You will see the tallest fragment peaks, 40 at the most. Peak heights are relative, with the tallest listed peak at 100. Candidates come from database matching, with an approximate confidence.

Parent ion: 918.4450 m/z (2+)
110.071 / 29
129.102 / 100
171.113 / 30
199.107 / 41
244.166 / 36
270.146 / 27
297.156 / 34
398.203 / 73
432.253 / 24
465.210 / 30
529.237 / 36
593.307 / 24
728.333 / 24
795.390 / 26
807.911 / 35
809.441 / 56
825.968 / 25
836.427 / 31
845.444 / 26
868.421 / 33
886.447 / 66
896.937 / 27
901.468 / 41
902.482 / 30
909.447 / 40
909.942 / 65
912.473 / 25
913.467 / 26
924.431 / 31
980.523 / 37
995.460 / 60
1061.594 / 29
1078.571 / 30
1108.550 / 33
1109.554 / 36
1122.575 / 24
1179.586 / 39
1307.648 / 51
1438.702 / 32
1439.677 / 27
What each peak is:
ion	m/z
y4+	465.210
y5+	593.307
y7+	795.390
y8+	924.431
y9+	995.460
y10+	1108.550
y11+	1179.586
y13+	1307.648
y14+	1438.702
b2+	199.107
b3+	270.146
b4+	398.203
b5+	529.237
b8+	728.333
b10+	912.473
a2+	171.113
prec-CH4SO++	886.447
prec-H2O++	909.447
prec-NH3++	909.942
int PAQ	297.156
y10+ isotope	1109.554
Putative peptide: TPAQMGAALAEAMKNKGM[Oxidation] (fairly high, 95%)
Molecular formula: C75H130N22O25S3
Bond coverage: 11 of 17
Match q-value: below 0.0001
Protein match: Succinate--CoA ligase [ADP-forming] subunit alpha (sucD, B2UMH4)
Location: 278-295
Taxon: Akkermansia muciniphila
Measured neutral mass: 1834.875 Da
Stretches of unproven order: T1-P2, G6-A7, A12-M13, N15-M18

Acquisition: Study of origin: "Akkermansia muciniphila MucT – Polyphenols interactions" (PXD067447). The biological source of the sample is Akkermansia muciniphila ATCC BAA-835. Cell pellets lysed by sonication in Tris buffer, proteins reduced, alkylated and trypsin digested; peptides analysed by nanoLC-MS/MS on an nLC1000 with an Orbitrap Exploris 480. The sample: strain: MucT (ATCC BAA-835); material: cells; medium: basal medium; treatment: vehicle control; time: 21 h. Enzyme: trypsin. Instrument: Orbitrap Exploris 480 (fragmentation by HCD).